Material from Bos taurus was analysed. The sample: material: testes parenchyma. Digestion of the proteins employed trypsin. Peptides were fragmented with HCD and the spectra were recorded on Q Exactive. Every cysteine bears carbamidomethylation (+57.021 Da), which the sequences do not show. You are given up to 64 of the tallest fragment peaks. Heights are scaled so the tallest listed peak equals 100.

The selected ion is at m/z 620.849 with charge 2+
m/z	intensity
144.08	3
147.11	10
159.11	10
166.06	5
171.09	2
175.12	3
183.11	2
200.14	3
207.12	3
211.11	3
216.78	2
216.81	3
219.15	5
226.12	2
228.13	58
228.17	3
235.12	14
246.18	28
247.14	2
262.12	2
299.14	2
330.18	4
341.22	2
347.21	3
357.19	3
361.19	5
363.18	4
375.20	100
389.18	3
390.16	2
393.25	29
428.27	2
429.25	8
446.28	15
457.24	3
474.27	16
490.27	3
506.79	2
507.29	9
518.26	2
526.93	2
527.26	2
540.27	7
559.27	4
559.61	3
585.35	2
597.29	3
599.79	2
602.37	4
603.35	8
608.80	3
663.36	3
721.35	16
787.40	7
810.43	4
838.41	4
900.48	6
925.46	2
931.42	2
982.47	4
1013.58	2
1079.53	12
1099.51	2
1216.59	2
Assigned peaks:
- 147.11: y1
- 787.40: y7
- 900.48: y8
- 228.13: b2
- 341.22: b3
- 211.11: b2-NH3
- 200.14: a2
Proposed peptide: LNIISTSLHDK (probable)
Monoisotopic mass: 1239.6823 Da
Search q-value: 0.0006
Protein match: Endoglin (ENG, Q1RMV1)
Position in protein: 564-574
Organism: Bos taurus
Measured neutral mass: 1239.683 Da
Order not fixed by the main ion series: L1-N2, S5-D10